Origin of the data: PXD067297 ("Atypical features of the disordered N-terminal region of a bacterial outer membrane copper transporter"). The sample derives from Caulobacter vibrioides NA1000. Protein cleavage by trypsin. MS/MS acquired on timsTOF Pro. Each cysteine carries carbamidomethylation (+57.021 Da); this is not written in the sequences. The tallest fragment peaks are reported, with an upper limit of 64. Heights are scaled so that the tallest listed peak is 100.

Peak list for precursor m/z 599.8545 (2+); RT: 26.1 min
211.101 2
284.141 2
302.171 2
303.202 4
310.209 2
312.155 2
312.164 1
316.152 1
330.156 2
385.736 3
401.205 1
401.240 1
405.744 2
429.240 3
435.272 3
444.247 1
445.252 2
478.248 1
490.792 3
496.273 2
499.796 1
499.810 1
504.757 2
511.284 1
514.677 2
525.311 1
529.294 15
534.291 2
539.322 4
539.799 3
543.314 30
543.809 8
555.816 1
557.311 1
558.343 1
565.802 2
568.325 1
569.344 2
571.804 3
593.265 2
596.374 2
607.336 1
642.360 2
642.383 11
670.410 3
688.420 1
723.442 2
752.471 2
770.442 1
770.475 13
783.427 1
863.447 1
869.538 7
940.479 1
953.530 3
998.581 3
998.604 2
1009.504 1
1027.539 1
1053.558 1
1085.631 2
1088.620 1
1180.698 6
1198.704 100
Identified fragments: {"303.202": "y3", "529.294": "y5", "642.383": "y6", "770.475": "y7", "385.736": "y7 2+", "869.538": "y8", "435.272": "y8 2+", "998.581": "y9", "499.796": "y9 2+", "1085.631": "y10", "543.314": "y10 2+", "429.240": "b4", "670.410": "b6", "953.530": "b9", "511.284": "y5-H2O", "752.471": "y7-H2O", "490.792": "y9-H2O 2+", "312.155": "b3-H2O", "539.322": "b5-H2O", "302.171": "a3", "401.240": "a4", "1198.704": "prec", "444.247": "int SEVK"}
Leading candidate: ISEVKLPEGVK
Chance of being right: 0.99
PTMs: none
Molecular formula: C54H95N13O17
Calculated monoisotopic mass: 1197.6969 Da
Explained intensity: 74%
Bond coverage: 8 of 10
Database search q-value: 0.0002
Source protein: Large ribosomal subunit protein bL25 (rplY, B8GZU9)
Position in protein: 160-170
Organism: Caulobacter vibrioides
Precursor neutral mass: 1197.694 Da
Order taken from the database: P7-E8, V10-K11